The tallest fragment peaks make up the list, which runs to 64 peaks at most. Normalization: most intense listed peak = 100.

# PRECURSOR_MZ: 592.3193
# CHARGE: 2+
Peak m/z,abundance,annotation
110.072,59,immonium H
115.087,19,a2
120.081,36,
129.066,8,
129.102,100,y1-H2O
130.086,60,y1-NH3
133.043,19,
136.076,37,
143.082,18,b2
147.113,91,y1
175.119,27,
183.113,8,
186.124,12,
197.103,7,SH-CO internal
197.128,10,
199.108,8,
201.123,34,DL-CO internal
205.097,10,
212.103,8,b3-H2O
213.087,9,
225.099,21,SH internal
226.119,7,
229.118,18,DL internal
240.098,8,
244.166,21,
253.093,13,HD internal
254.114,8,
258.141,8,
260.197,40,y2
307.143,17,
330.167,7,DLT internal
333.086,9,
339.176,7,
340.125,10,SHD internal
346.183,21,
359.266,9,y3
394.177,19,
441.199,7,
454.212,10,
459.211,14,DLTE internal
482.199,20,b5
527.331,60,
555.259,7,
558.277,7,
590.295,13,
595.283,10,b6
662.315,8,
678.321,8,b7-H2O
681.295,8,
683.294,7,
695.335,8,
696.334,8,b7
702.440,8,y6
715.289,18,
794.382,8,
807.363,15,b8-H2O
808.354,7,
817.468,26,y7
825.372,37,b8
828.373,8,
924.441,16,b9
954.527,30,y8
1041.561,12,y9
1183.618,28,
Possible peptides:
1. AASHDLTEVLK - 0.99
Mods: none
Monoisotopic mass: 1182.6245 Da
Precursor mass error: -0.3 ppm
Matched intensity: 58%
Bond coverage: 9 of 10
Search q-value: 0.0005
Precursor neutral mass: 1182.624 Da

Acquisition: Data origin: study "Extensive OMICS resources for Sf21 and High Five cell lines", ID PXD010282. The study covers Spodoptera frugiperda and Trichoplusia ni. Recorded for this sample: strain: Sf21; material: cells; extract: tryptic peptides, high pH reversed-phase prefractionated; method: MaxQuant Andromeda peak list, HCD FTMS. Proteolysis: trypsin. Where isotope peaks gave a fragment's charge, it was converted to its singly charged m/z.